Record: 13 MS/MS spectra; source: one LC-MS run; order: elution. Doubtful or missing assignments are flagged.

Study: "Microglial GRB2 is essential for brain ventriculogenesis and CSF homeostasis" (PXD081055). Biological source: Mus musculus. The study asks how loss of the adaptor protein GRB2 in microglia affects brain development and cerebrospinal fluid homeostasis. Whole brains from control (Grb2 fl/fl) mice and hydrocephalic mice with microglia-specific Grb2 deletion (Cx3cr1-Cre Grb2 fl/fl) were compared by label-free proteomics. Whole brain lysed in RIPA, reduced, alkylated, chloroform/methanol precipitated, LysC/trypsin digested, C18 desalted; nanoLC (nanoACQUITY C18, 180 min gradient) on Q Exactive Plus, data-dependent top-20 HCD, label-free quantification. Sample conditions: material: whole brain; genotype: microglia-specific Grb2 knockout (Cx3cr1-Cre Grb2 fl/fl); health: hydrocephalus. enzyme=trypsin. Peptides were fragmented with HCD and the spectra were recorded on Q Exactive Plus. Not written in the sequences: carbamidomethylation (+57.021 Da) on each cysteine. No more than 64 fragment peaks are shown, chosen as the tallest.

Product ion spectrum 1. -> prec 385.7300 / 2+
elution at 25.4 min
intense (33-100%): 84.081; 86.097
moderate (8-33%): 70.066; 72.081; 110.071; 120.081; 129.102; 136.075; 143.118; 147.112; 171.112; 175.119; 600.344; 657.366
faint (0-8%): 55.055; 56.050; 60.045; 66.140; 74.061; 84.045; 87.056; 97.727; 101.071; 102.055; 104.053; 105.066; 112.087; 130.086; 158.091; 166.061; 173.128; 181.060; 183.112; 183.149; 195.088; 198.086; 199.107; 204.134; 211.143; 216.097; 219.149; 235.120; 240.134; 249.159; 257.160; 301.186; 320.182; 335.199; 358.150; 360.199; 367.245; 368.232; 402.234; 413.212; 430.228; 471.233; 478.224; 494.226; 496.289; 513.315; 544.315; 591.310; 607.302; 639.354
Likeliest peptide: LGSQPIR
Certainty: 65%
Matched peaks:
  60.045 immonium S
  70.066 immonium P
  84.045 immonium Q-NH3
  86.097 immonium L/I
  101.071 immonium Q
  112.087 immonium R-NH3
  143.118 a2
  158.091 y1-NH3
  171.112 b2
  175.119 y1
  183.149 internal PI-CO
  198.086 internal SQ-H2O
  211.143 internal PI
  216.097 internal SQ
  240.134 b3-H2O
  257.160 y4²⁺
  320.182 y6-H2O²⁺
  367.245 y3-H2O
  368.232 y3-NH3
  496.289 y4-NH3
  513.315 y4
  600.344 y5
  639.354 y6-H2O
  657.366 y6

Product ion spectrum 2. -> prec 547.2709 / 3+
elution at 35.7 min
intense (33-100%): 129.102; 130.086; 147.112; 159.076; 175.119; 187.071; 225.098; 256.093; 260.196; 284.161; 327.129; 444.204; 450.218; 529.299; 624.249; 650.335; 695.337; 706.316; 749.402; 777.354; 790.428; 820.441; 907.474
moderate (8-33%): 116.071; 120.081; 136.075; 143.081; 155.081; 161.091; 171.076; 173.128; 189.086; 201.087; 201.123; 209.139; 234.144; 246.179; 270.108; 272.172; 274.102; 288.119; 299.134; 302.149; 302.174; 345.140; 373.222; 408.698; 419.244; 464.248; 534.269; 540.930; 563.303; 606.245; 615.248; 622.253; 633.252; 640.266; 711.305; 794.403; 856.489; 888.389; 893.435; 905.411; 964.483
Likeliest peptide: no confident match
Seems to contain ions of: STQAGDDLMR (2+), giving y1 175.119, b2 189.086, y3 419.244, y4 534.269, y6 706.316, y7 777.354, y8 905.411

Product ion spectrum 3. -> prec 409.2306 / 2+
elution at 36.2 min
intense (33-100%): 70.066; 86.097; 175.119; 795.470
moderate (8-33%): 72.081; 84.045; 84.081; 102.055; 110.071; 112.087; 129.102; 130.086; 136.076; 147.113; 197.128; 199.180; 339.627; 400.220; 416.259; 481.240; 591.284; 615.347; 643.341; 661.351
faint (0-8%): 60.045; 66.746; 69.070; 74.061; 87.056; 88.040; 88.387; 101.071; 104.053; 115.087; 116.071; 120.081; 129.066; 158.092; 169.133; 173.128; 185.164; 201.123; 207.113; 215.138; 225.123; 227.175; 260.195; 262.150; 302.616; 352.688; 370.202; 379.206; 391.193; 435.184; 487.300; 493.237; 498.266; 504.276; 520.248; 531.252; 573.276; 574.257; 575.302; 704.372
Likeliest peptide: no confident match

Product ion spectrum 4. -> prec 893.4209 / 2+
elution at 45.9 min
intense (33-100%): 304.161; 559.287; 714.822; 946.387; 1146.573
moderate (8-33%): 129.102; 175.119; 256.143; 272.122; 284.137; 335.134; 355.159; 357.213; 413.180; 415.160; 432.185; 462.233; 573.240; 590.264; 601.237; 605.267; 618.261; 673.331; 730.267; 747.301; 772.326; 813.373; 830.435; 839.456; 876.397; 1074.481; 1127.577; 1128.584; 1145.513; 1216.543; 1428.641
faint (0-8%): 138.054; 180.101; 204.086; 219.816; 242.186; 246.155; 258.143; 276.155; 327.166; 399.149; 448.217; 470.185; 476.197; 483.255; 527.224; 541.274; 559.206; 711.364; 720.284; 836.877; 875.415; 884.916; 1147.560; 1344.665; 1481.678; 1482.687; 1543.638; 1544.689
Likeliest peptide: no peptide assigned
Seems to contain ions of: IKDPDAAKPEDWDER (2+), giving y1 175.119, b2 242.186, y2 304.161, b3 357.213, y4 605.267, b7 711.364, b8 839.456, y7 946.387, y8 1074.481, y12 1428.641

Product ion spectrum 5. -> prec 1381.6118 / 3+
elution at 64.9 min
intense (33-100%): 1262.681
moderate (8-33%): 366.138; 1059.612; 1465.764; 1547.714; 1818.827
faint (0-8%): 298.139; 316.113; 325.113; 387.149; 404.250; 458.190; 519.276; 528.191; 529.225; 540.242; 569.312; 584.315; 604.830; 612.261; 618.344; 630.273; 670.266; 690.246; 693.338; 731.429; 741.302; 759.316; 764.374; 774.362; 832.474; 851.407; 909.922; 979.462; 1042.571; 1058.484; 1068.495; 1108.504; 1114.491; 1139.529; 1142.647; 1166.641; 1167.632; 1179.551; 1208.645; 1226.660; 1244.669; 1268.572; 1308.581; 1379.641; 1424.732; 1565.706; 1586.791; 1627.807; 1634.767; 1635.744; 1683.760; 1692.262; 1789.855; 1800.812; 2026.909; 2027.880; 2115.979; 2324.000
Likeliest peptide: no reliable match

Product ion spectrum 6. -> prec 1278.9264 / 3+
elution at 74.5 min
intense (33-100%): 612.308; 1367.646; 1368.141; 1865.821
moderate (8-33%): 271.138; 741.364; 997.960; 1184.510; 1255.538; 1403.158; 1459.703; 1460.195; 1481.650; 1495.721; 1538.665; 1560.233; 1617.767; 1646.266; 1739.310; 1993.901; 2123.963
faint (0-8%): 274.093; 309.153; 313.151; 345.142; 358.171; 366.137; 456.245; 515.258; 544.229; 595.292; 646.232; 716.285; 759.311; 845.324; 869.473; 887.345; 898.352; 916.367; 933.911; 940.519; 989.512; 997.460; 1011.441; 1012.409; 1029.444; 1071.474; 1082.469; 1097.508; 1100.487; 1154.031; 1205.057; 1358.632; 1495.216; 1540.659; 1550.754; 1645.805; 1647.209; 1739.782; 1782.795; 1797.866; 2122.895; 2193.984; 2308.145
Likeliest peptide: no reliable match

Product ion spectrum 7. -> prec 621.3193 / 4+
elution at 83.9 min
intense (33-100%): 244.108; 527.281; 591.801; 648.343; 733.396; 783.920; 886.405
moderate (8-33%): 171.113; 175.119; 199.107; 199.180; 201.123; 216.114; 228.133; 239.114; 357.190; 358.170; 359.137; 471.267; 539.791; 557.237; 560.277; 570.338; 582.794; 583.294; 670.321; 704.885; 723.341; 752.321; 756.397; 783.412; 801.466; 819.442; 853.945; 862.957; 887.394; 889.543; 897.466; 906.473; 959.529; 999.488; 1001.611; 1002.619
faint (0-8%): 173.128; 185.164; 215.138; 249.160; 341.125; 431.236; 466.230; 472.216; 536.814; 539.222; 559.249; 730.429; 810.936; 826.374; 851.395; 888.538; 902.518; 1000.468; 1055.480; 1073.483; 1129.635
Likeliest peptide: unassigned

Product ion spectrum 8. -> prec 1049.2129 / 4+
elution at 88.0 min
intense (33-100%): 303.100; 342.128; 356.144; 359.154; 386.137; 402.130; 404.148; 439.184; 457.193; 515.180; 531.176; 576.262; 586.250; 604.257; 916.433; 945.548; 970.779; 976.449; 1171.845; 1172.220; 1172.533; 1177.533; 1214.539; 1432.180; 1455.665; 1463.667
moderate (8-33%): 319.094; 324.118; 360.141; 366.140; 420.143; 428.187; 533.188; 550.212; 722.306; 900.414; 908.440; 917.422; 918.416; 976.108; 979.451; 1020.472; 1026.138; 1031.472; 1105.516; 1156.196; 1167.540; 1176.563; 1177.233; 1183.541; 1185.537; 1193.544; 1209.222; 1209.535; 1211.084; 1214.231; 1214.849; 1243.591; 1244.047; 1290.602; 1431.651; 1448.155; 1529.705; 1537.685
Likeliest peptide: unidentified

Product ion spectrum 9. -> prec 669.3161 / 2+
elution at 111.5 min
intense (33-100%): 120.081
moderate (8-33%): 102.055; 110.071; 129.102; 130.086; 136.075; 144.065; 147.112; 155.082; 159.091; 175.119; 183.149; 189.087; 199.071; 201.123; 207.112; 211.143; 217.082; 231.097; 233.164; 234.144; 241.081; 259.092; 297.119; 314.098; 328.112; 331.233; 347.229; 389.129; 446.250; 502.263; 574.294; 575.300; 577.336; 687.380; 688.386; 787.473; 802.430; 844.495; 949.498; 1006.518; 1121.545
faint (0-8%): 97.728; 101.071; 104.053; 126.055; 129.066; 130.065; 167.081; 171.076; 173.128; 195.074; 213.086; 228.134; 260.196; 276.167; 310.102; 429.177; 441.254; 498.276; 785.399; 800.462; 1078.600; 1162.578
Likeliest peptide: no reliable match

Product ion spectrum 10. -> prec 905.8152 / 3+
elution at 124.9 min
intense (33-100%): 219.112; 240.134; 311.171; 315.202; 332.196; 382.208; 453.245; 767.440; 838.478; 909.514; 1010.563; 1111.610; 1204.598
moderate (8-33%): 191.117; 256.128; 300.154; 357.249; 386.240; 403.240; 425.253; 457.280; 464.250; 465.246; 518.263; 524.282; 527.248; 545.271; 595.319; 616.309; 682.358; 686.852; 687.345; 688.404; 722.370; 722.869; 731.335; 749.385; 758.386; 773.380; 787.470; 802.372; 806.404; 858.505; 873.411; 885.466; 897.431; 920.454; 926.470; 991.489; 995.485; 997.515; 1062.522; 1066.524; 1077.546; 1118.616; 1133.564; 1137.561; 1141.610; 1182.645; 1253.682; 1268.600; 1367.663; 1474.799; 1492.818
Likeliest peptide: unassigned
Seems to contain ions of: QSTQVMAASMSAFDPLK (2+), giving y3 357.249, y9 995.485, y10 1066.524, y11 1137.561, y12 1268.600, y13 1367.663

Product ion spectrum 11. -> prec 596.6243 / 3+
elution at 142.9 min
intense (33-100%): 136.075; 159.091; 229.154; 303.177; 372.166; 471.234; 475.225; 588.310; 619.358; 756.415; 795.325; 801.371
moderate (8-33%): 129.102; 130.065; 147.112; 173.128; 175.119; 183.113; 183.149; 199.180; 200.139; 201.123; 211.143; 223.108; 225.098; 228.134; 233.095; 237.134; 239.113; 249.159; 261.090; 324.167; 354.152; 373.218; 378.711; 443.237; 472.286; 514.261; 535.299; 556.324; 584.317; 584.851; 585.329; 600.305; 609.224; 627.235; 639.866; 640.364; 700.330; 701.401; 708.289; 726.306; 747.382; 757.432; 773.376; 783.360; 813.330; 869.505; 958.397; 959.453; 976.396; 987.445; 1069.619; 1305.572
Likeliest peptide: none found

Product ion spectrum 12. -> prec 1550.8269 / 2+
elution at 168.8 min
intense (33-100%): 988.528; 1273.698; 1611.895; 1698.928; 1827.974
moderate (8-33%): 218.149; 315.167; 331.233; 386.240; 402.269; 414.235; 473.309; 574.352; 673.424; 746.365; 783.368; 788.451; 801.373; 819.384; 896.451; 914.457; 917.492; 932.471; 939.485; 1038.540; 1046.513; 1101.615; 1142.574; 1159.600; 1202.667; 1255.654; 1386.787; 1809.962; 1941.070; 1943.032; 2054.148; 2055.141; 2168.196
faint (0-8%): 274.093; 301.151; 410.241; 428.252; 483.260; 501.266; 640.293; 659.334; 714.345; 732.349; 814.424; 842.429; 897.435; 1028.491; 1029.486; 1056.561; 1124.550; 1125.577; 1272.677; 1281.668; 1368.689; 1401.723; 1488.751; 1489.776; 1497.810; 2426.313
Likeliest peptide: no peptide assigned

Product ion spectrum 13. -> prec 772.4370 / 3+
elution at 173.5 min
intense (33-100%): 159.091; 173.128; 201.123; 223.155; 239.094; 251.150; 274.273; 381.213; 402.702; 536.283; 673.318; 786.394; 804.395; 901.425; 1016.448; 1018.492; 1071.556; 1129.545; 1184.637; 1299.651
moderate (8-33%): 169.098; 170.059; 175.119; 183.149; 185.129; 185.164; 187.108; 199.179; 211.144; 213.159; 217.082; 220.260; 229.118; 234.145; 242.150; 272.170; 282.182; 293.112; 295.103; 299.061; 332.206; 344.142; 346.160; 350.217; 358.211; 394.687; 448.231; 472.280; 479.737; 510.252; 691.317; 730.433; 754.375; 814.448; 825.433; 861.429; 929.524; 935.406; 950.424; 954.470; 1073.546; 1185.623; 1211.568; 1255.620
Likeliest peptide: unknown